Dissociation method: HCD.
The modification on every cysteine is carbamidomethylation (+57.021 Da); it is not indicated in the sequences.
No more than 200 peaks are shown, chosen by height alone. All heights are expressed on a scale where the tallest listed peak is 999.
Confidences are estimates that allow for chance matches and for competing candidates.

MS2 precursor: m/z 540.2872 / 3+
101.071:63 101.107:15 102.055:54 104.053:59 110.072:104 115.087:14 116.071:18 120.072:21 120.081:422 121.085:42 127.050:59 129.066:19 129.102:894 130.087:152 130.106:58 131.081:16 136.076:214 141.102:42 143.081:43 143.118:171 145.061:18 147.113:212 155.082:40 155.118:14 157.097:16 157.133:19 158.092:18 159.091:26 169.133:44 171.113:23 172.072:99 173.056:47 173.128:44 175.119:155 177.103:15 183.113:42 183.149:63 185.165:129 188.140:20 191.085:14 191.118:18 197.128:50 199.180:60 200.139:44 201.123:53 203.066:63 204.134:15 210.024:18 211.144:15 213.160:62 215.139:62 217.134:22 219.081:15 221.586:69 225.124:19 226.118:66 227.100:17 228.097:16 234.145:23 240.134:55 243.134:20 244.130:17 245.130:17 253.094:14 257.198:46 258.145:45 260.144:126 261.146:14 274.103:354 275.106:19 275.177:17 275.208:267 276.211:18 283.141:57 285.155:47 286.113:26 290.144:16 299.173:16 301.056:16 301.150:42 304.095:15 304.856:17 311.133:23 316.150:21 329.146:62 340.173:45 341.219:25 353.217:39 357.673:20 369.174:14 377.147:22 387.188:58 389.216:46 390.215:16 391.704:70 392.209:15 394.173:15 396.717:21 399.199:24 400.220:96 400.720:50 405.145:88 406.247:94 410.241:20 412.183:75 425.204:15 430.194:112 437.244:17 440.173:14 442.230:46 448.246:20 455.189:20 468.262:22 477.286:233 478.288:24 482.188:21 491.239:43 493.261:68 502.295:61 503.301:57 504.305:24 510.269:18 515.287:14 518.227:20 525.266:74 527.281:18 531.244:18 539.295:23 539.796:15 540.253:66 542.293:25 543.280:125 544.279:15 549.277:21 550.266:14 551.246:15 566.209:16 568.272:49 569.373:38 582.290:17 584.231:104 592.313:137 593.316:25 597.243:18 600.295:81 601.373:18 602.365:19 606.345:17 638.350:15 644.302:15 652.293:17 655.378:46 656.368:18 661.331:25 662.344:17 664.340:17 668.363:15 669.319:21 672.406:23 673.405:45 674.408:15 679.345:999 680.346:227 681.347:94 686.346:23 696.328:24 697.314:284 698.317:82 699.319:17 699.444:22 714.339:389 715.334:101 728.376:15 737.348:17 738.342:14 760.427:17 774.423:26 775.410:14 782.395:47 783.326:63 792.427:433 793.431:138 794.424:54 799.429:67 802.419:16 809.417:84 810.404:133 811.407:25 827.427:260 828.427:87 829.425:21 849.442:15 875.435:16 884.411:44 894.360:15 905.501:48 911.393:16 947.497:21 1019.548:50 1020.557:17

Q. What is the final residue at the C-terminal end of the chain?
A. It is lysine (K).

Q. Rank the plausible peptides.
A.
1. GDKEIGNIISDAMKK, probability 0.99

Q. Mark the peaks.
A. 101.107 Imm-K, 102.055 Imm-E, 104.053 Imm-M, 129.102 y1-H2O, 130.087 y1-NH3, 130.106 y1-H2O 13C, 143.118 internal IG-CO, 145.061 a2, 147.113 y1, 171.113 internal IG, 172.072 internal GN, 173.056 b2, 173.128 internal IS-CO, 183.113 internal IS-H2O, 201.123 internal IS, 203.066 internal SD, 215.139 internal EI-CO, 225.124 internal EI-H2O, 240.134 internal KE-H2O, 243.134 internal EI, 244.130 internal DK, 257.198 y2-H2O, 258.145 internal KE, 260.144 internal MK, 261.146 internal MK 13C, 274.103 internal SDA, 275.106 internal SDA 13C, 275.208 y2, 276.211 y2 13C, 283.141 b3-H2O, 285.155 internal IGN, 301.150 b3, 316.150 internal ISD, 340.173 y6²⁺, 341.219 internal NII, 357.673 b7²⁺, 387.188 internal ISDA, 389.216 y3-NH3, 396.717 y7²⁺, 405.145 internal SDAM, 406.247 y3, 412.183 b4-H2O, 430.194 b4, 477.286 y4, 478.288 y4 13C, 525.266 b5-H2O, 543.280 b5, 544.279 b5 13C, 582.290 b6-H2O, 592.313 y5, 593.316 y5 13C, 600.295 b6, 661.331 y6-H2O, 679.345 y6, 680.346 y6 13C, 681.347 y6 13C2, 686.346 a7, 696.328 b7-H2O, 697.314 b7-NH3, 698.317 b7-NH3 13C, 699.319 b7-NH3 13C2, 714.339 b7, 774.423 y7-H2O, 775.410 y7-NH3, 792.427 y7, 793.431 y7 13C, 799.429 a8, 809.417 b8-H2O, 810.404 b8-NH3, 811.407 b8-NH3 13C, 827.427 b8, 828.427 b8 13C, 829.425 b8 13C2, 905.501 y8, 1019.548 y9, 1020.557 y9 13C

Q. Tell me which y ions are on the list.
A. y1, y2, y3, y4, y5, y6, y7, y8 and y9.

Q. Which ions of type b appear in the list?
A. b2, b3, b4, b5, b6, b7 and b8.

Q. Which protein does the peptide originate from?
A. 60 kDa heat shock protein, mitochondrial (HSPD1, P10809), residues 178 to 192.

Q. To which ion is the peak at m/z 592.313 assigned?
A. At m/z 592.313 the ion is y5, which denotes the last 5 residues (DAMKK), charge 1+.